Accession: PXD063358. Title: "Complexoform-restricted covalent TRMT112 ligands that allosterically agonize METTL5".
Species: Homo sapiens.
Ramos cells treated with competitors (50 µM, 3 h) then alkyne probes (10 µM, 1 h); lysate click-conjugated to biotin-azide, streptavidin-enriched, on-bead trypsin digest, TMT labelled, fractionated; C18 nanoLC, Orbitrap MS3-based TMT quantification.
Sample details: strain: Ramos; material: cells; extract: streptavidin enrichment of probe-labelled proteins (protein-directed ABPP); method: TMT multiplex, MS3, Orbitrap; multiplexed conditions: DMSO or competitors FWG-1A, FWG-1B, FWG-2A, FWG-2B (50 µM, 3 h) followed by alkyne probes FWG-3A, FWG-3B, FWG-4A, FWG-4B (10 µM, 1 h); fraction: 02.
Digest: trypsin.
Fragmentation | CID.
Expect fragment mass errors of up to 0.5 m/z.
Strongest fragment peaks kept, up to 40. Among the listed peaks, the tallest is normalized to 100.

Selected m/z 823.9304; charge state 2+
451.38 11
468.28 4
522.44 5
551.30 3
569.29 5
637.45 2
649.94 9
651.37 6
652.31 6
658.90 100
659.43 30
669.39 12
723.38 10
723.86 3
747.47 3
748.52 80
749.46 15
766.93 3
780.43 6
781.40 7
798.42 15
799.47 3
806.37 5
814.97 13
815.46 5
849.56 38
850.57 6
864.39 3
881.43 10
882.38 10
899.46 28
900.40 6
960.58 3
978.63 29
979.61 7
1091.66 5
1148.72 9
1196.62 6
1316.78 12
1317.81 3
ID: NSEPAGLETPEAK(+304.21) (prob. 0.99)
Mods: a TMTpro tag on K13 | Elemental formula: C64[13C]7H116N16[15N]2O26 | Calculated monoisotopic mass: 1645.8484 Da | Precursor mass error: -1.3 ppm | Matched intensity: 83% | Backbone bonds with an ion: 10 of 12 | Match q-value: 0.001 | Source protein: Bifunctional glutamate/proline--tRNA ligase (EPRS1, P07814) | Position in protein: 890-902 | Organism: Homo sapiens | Residues whose order the peaks leave open: P4-A5, P10-E11
Assigned peaks: y1 (451.38), y2 (522.44), y10-18^2+ (649.94), y10^2+ (658.90), b7 (669.39), y11^2+ (723.38), y4 (748.52), y4 13C (749.46), y12^2+ (766.93), b8-18 (780.43), b8-17 (781.40), b8 (798.42), b8 13C (799.47), precursor-18^2+ (814.97), y5 (849.56), y5 13C (850.57), b9-18 (881.43), b9 (899.46), b9 13C (900.40), y6-18 (960.58), y6 (978.63), y7 (1091.66), y8 (1148.72), b12 (1196.62), y10 (1316.78), y10 13C (1317.81)